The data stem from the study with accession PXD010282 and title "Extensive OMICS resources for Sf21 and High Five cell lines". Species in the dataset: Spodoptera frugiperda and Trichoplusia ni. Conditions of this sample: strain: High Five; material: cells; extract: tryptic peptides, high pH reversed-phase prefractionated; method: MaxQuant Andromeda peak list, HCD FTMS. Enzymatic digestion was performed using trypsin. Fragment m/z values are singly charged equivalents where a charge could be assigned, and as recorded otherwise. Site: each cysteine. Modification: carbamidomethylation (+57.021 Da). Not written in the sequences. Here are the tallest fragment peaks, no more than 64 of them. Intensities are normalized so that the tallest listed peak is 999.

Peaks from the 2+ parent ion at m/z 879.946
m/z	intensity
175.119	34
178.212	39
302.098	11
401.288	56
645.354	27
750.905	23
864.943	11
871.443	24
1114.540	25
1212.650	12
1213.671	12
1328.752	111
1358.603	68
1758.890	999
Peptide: [+42.0106]-SEGDVSLIRDEDLLR
Confidence: 90%
Competing matches: -
PTMs: acetylation on the N-terminus | Formula: C73H123N21O29 | Share of listed intensity explained: 96% | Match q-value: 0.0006 | Order not shown by the fragments: S1-E2, G3-D4, V5-D10, E11-D12
Peak annotations: 175.119 y1, 302.098 internal EGD, 401.288 y3, 645.354 y5, 750.905 y13++, 871.443 precursor-NH3++, 1114.540 b10, 1212.650 y10-NH3, 1328.752 y11, 1358.603 b12, 1758.890 precursor